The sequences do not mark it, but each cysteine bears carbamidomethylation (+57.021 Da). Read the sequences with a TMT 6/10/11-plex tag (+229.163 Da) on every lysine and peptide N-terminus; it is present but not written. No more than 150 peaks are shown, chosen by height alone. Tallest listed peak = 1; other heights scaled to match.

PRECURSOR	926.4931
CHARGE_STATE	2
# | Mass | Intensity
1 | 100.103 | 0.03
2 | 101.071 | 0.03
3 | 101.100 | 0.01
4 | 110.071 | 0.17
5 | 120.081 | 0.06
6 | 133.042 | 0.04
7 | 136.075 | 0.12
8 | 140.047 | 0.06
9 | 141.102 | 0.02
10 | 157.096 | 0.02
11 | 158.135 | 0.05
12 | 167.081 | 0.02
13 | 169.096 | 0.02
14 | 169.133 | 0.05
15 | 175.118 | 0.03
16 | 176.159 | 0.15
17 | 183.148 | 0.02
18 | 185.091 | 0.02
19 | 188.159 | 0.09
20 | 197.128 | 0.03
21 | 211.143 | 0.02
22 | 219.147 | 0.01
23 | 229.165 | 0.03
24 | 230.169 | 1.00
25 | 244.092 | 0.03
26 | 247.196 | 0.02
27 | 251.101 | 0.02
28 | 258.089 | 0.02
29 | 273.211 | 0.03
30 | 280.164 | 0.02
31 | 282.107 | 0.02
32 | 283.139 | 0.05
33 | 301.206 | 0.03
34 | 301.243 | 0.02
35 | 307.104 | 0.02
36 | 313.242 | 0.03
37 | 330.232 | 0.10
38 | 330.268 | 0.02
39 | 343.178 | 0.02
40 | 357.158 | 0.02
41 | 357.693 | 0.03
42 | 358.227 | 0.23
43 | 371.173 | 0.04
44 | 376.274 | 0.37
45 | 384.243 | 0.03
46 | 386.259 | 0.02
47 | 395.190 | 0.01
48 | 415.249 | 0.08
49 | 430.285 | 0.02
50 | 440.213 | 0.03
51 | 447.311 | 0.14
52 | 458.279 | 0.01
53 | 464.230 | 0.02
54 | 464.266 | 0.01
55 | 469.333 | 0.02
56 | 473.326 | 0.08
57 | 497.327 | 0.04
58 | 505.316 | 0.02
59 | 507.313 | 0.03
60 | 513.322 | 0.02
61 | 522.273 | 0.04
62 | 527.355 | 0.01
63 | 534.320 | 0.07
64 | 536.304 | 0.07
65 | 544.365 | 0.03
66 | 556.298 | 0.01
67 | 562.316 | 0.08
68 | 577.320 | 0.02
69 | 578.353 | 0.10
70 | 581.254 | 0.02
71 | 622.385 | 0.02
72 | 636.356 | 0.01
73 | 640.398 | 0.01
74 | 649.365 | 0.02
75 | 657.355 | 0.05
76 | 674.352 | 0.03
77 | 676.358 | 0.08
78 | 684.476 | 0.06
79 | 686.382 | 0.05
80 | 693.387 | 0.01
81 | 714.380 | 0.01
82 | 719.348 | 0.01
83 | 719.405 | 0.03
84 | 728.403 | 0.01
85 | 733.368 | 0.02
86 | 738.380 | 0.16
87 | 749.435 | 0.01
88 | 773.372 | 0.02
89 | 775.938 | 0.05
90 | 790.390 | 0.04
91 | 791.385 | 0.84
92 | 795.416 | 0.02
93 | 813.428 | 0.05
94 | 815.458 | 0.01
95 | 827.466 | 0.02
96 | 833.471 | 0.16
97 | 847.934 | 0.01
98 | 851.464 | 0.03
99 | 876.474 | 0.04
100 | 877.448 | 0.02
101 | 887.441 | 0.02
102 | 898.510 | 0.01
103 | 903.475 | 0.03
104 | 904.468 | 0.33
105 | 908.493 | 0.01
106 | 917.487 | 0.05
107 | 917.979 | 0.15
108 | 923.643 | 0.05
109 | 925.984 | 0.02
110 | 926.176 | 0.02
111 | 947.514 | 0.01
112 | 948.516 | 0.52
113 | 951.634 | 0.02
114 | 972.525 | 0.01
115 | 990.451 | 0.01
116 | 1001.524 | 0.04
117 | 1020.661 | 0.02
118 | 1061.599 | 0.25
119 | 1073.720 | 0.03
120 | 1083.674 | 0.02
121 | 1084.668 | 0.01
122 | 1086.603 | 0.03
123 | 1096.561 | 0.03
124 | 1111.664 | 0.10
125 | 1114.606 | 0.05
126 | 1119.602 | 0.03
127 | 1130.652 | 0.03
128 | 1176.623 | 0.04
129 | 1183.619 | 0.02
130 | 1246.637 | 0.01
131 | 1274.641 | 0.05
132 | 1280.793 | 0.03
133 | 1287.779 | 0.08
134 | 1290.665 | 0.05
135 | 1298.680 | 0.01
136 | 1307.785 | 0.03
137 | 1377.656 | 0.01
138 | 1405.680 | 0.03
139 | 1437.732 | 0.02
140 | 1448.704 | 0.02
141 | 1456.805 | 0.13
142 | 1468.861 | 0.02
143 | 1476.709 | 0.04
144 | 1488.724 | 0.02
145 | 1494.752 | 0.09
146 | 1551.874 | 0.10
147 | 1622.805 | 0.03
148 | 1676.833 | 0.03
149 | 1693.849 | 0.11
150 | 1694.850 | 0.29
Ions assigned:
ion	m/z
cleaved tag	230.17
b5	791.39
y6	948.52
y1	376.27
b6	904.47
y7	1061.60
b1	358.23
y4	738.38
precursor-NH3^2	917.98
y2	447.31
a1	330.23
y3	578.35
y11	1494.75
b4	676.36
b2	415.25
b3	562.32
a3	534.32
imm(F)	120.08
precursor-H2O^2	917.49
y9	1290.67
b9	1274.64
b8	1114.61
a6	876.47
b11	1476.71
b7	1001.52
y8	1176.62
imm(C(cam))	133.04
internal PIC	371.17
b10	1405.68
imm(Q)	101.07
y5	851.46
internal NDLP	440.21
a8	1086.60
y10	1437.73
y2-NH3	430.29
internal LP	211.14
internal LP-CO	183.15
b5-H2O	773.37
b6-NH3	887.44
a9	1246.64
Potential peptides:
#1 QGFNDLPICMAK 99%
Modified residues: only the fixed ones
Elemental formula: C76[13C]8H136N18[15N]2O22S2
Calculated monoisotopic mass: 1850.9789 Da
Precursor mass error: -3.9 ppm
Share of listed intensity explained: 58%
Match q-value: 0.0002
Protein's organism: Nematostella vectensis
Residues whose order the peaks leave open: none

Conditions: In terms of species, the sample is from Nematostella vectensis. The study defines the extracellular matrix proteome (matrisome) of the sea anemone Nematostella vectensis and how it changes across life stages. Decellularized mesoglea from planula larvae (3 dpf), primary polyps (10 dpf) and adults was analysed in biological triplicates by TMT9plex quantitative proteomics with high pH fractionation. The sample: material: decellularized mesoglea (extracellular matrix). Proteolysis was carried out with trypsin. Acquisition instrument: Q Exactive.